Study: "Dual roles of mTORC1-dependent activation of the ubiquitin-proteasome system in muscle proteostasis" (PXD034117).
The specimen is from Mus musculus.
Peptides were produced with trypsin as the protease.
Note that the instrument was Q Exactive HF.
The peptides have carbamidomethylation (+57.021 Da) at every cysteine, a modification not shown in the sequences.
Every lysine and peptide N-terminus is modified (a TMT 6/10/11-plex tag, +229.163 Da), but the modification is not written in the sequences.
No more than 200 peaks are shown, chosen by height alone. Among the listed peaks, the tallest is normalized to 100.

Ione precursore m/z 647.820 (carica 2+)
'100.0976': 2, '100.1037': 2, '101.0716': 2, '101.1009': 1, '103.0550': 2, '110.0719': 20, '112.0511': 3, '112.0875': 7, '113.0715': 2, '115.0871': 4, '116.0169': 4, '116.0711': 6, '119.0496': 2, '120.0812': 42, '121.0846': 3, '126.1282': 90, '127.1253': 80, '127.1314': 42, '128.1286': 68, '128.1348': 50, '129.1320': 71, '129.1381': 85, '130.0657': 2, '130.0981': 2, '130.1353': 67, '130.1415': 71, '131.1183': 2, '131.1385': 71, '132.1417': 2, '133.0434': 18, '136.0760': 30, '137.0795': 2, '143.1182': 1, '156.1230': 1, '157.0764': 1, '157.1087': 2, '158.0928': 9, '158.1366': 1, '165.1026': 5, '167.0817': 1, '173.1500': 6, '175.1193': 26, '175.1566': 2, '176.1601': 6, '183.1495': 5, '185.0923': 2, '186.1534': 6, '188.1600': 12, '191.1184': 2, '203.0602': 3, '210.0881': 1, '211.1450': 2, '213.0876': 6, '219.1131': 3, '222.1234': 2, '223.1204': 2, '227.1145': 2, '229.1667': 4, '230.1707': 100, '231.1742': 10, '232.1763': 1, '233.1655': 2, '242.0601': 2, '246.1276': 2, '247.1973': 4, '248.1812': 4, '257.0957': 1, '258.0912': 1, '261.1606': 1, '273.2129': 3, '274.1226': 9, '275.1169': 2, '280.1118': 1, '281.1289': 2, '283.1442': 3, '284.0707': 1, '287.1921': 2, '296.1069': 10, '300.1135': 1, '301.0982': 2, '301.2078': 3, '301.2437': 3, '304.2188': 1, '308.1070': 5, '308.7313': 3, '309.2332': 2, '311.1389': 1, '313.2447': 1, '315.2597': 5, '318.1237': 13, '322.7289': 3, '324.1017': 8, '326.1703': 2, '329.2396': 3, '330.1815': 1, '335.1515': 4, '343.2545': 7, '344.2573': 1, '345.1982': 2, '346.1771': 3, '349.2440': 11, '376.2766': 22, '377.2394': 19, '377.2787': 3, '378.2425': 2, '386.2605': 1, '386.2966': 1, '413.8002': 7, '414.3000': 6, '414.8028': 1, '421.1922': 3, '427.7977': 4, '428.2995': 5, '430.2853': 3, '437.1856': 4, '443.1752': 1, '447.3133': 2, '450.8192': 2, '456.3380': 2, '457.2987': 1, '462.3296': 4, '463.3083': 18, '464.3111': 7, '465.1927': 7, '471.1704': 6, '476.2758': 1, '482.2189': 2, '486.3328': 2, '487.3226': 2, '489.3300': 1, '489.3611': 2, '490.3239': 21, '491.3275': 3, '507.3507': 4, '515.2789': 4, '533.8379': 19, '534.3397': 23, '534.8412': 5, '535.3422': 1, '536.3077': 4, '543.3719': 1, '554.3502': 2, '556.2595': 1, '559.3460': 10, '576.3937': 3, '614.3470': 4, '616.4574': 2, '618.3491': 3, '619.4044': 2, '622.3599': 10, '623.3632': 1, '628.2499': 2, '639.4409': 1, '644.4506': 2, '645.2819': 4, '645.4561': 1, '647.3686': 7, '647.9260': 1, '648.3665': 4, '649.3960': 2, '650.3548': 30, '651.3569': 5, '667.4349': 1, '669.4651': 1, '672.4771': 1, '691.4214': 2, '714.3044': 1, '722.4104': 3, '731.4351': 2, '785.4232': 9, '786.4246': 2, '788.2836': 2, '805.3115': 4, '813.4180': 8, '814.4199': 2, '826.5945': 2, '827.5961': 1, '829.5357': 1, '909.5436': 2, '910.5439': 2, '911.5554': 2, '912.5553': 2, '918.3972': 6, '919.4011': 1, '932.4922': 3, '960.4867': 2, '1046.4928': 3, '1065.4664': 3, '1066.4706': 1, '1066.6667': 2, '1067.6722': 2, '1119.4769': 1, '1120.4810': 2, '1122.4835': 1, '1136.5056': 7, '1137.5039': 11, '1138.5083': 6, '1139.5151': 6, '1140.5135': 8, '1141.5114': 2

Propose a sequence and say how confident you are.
{"FLCYFCR": 0.99}

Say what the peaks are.
175.1193,y1 +R
335.1515,y2 +C
482.2189,y3 +F
645.2819,y4 +Y
805.3115,y5 +C
918.3972,y6 +L
377.2394,b1 +F
490.3239,b2 +L
650.3548,b3 +C
813.4180,b4 +Y
960.4867,b5 +F
157.1087,y1-18
158.0928,y1-17
318.1237,y2-17
465.1927,y3-17
628.2499,y4-17
788.2836,y5-17
349.2440,a1
462.3296,a2
622.3599,a3
785.4232,a4
932.4922,a5
437.1856,int(LCY)
471.1704,int(CYF)
112.0875,immonium R-17
120.0812,immonium F
133.0434,immonium C(cam)
136.0760,immonium Y
230.1707,tag ion
126.1282,tag reporter
127.1253,tag reporter
127.1314,tag reporter
128.1286,tag reporter
128.1348,tag reporter
129.1320,tag reporter
129.1381,tag reporter
130.1353,tag reporter
130.1415,tag reporter
131.1385,tag reporter
121.0846,immonium F M+1
132.1417,tag reporter M+1
137.0795,immonium Y M+1
231.1742,tag ion M+1
232.1763,tag ion M+2
378.2425,b1 M+1
491.3275,b2 M+1
623.3632,a3 M+1
651.3569,b3 M+1
786.4246,a4 M+1
814.4199,b4 M+1
919.4011,y6 M+1

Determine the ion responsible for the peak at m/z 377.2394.
Ion: b1. m/z: 377.2394. Corresponds to the first residue (F), charge 1+.

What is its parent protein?
Ryanodine receptor 1 (Ryr1, E9PZQ0), residues 2236 to 2242 (other genes whose proteins hold it: 2).

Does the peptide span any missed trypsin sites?
It has none.